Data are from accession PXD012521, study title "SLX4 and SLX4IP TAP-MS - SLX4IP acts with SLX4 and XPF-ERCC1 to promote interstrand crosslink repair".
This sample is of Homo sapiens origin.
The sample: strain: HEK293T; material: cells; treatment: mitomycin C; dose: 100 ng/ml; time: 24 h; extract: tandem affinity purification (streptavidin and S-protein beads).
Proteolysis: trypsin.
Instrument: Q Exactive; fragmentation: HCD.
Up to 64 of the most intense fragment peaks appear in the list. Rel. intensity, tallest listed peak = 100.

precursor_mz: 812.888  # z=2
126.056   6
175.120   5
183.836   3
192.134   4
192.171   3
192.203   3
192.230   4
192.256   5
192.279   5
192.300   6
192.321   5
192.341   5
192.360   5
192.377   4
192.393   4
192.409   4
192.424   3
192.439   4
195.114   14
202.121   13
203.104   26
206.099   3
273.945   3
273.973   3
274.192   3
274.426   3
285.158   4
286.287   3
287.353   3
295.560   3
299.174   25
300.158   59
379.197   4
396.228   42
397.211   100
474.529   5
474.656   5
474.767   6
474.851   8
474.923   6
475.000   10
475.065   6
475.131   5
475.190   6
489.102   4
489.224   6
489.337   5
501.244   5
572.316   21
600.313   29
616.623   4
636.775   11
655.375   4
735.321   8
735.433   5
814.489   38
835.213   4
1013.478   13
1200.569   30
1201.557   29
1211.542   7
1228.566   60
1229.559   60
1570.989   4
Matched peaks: no assignments
Likeliest peptide: unknown
Neutral mass: 1623.761 Da